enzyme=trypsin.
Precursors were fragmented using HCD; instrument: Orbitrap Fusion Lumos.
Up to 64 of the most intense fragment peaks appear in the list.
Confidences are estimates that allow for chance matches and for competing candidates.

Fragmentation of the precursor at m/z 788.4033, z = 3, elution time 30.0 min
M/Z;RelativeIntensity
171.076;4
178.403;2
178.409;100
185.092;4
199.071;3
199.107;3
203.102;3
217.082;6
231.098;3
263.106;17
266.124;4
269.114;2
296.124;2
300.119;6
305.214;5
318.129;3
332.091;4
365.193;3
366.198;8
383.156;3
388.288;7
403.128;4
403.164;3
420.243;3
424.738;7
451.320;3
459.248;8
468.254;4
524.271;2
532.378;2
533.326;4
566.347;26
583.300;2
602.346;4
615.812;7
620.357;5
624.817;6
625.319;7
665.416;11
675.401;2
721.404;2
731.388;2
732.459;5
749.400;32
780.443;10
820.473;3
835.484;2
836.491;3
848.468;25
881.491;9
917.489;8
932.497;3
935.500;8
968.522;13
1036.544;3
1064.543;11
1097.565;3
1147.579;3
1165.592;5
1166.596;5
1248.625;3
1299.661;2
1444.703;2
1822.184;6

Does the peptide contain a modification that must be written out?
Yes, the peptide has a TMTpro tag on the N-terminus and a TMTpro tag on K15.

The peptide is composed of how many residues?
Its length is 16 residues.

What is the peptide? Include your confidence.
[+304.2071]-DLSEVSETTESTDVK[+304.2071]D
Estimated confidence: firm

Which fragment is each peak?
{"300.119": "internal-SET-H2O", "305.214": "cleaved tag", "318.129": "internal-SET", "420.243": "b1+", "533.326": "b2+", "566.347": "y2+", "602.346": "b3-H2O+", "620.357": "b3+", "665.416": "y3+", "721.404": "a4+", "731.388": "b4-H2O+", "749.400": "b4+", "780.443": "y4+", "820.473": "a5+", "848.468": "b5+", "881.491": "y5+", "917.489": "b6-H2O+", "935.500": "b6+", "968.522": "y6+", "1036.544": "a7+", "1064.543": "b7+", "1097.565": "y7+", "1147.579": "b8-H2O+", "1165.592": "b8+", "1166.596": "b8+ 13C", "1248.625": "b9-H2O+", "1299.661": "y9+"}

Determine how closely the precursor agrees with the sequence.
Against the calculated m/z of 788.4034, the error is -0.2 ppm.

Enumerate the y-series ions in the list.
y2, y3, y4, y5, y6, y7 and y9.

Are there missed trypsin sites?
1 skipped, after K15.